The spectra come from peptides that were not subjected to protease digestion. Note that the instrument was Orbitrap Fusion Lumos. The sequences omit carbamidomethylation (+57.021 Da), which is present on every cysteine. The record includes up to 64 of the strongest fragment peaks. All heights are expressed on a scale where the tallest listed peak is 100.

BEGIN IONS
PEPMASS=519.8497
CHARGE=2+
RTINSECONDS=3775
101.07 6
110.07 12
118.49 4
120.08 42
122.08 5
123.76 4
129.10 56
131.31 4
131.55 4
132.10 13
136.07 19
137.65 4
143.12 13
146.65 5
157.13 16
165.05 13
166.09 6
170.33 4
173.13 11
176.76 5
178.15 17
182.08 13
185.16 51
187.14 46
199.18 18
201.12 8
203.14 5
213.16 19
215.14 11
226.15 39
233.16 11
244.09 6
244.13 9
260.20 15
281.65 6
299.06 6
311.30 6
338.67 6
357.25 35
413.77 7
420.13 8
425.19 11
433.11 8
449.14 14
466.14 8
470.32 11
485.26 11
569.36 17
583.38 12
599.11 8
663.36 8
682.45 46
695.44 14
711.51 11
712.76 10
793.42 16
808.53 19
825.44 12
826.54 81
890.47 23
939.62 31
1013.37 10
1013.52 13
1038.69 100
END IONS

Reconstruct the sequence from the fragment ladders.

Precursor record: m/z 519.8497 | charge 2+ | neutral mass 1037.685 Da.

y ladder as read from the C-terminus, with water plus a proton (19.018) as the base:
y1 132.10: +113.08 = L/I
y2 260.20: +128.10 = K
y3 357.25: +97.05 = P
y(n) 711.51: +354.26 = a gap, left open
y(n) 826.54: +115.03 = D
y(n) 939.62: +113.08 = L/I
From the end of the y ladder to the whole peptide (MH+): 99.07 = V

b fragments, read from the N-terminus, starting with one proton (1.007):
b2 213.16: +212.15 = a gap (could be L/I + V, in either order)
b(n) 569.36: +356.20 = a gap, left open
b(n) 682.45: +113.09 = L/I
Mass difference, last b ion to MH+ minus H2O: 338.23 = a gap, left open

Given the precursor mass, the b ion at 569.36 and the y ion at 711.51 break bonds that are 241.17 apart: a gap (could be K + L/I, in either order)

Sequence with mass gaps: VLD{241.17}LPKL. Any L could be I.

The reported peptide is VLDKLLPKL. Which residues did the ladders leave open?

241.17 = KL (calculated 241.179)
The peptide's calculated mass is 1037.685 Da.

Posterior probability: 0.99
Ions assigned:
1038.69	prec
826.54	y7
185.16	a2
682.45	b6
357.25	y3
939.62	y8
808.53	y7-18
213.16	b2
569.36	b5
260.20	y2
132.10	y1
711.51	y6
470.32	y8^2
413.77	y7^2